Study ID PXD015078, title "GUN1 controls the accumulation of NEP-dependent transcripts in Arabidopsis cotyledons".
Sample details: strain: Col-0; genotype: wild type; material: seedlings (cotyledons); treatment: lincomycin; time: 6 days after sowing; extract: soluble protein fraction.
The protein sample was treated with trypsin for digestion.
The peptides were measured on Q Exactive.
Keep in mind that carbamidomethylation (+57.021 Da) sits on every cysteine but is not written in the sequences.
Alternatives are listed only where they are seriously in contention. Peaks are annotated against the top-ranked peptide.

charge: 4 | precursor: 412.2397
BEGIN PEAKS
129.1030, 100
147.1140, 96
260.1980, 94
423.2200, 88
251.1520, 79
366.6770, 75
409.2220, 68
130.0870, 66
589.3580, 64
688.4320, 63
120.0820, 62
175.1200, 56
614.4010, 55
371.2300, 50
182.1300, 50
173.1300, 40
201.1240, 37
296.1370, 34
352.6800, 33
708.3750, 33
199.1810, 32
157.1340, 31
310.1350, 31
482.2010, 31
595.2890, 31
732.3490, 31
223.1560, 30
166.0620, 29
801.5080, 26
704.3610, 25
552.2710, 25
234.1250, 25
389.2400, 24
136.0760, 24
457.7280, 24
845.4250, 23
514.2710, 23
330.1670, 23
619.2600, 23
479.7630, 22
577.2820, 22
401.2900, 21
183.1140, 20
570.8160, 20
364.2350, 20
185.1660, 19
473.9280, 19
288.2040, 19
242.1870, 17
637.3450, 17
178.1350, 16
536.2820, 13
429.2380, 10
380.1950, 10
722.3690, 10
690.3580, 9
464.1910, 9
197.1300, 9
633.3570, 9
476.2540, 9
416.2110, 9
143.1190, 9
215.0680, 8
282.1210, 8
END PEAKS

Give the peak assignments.
147.1140 (y1+), 260.1980 (y2+), 389.2400 (y3+), 589.3580 (y5+), 688.4320 (y6+), 801.5080 (y7+), 473.9280 (y13+++), 364.2350 (b3+), 708.3750 (b7+), 845.4250 (b8+), 423.2200 (b8++), 479.7630 (b9++), 129.1030 (y1-H2O+), 130.0870 (y1-NH3+), 242.1870 (y2-H2O+), 371.2300 (y3-H2O+), 690.3580 (b7-H2O+), 570.8160 (b11-H2O++), 199.1810 (a2+), 282.1210 (int(SGH)), 330.1670 (int(TVE)), 380.1950 (int(LHE)), 429.2380 (int(VTVE))

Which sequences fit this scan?
LLHEASGHIVTVELK
Chance of being right: 99%